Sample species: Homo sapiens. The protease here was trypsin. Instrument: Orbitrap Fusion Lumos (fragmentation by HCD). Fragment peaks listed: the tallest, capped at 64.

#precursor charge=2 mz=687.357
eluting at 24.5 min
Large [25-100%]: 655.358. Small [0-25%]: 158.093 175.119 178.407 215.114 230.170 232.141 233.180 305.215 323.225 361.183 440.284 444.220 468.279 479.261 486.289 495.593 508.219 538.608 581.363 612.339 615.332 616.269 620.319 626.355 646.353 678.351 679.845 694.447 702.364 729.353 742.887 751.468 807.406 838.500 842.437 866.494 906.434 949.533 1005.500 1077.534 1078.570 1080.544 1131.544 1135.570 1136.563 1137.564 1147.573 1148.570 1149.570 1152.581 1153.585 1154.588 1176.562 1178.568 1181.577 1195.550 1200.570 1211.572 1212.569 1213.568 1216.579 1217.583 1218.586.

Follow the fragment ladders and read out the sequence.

The neutral mass of the precursor (m/z 687.357, 2+) is 1372.699 Da.

In the y series, reading runs from the C-terminus and begins at water plus a proton (19.018):
y1 175.119: +156.101 = R
y2 232.141: +57.022 = G
y3 361.183: +129.042 = E
y4 508.219: +147.036 = M(+15.99)
y(n) 906.434: +398.215 = an unread stretch
End of the y ladder to MH+: 467.27 = Y with the terminal +304.21

b series, reading in from the N-terminus, initial value a proton (1.007):
b1 468.279: +467.272 = Y with the terminal +304.21
b2 581.363: +113.084 = L/I
b3 694.447: +113.084 = L/I
b4 751.468: +57.021 = G
b5 866.494: +115.026 = D

For the matched peptide, [TMTpro]-YLLGDM[Oxidation]EGR, the calculated mass is 1372.698 Da. The ladders do not distinguish L from I.

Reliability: very strong, 99%
Fragment matches:
158.093,y1-NH3
175.119,y1
215.114,y2-NH3
232.141,y2
305.215,cleaved tag
361.183,y3
440.284,a1
444.220,y4-CH4SO
468.279,b1
508.219,y4
581.363,b2
616.269,y6-CH4SO
655.358,p-CH4SO++
678.351,p-H2O++
694.447,b3
729.353,y7-CH4SO
751.468,b4
838.500,a5
842.437,y8-CH4SO
866.494,b5
906.434,y8
949.533,b6-CH4SO
1078.570,b7-CH4SO
1181.577,b8-H2O